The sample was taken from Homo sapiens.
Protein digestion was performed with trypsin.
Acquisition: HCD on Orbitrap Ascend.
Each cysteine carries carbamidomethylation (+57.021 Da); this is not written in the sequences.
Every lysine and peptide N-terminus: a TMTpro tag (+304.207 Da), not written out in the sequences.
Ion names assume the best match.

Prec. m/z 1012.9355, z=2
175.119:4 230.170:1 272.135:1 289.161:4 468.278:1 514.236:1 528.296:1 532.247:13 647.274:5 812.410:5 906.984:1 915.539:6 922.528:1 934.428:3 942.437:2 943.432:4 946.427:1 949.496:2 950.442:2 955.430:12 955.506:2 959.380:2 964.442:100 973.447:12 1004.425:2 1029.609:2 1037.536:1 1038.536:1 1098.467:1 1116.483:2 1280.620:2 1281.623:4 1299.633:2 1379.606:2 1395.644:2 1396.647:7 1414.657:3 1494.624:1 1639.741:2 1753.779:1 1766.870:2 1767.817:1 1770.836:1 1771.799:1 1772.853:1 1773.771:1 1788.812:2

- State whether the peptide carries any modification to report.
  Yes, the peptide is modified: phosphorylation on S7.

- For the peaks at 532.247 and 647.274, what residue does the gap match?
  They sit 115.027 apart, and that matches aspartate (D) (residue mass 115.027).

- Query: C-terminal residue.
  Arginine, symbol R.

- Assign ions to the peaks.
  175.12 -> y1 | 272.14 -> y2-NH3 | 289.16 -> y2 | 468.28 -> b1 | 514.24 -> y5-H2O | 532.25 -> y5 | 647.27 -> y6 | 812.41 -> b5 | 959.38 -> y9-H3PO4 | 1004.43 -> prec-NH3^2+ | 1037.54 -> b7-H3PO4 | 1038.54 -> b7-H3PO4 isotope | 1280.62 -> b9-H3PO4 | 1395.64 -> b10-H3PO4

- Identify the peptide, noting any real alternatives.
  YGATDRS(ph)QDDGGENR
Match probability: 0.98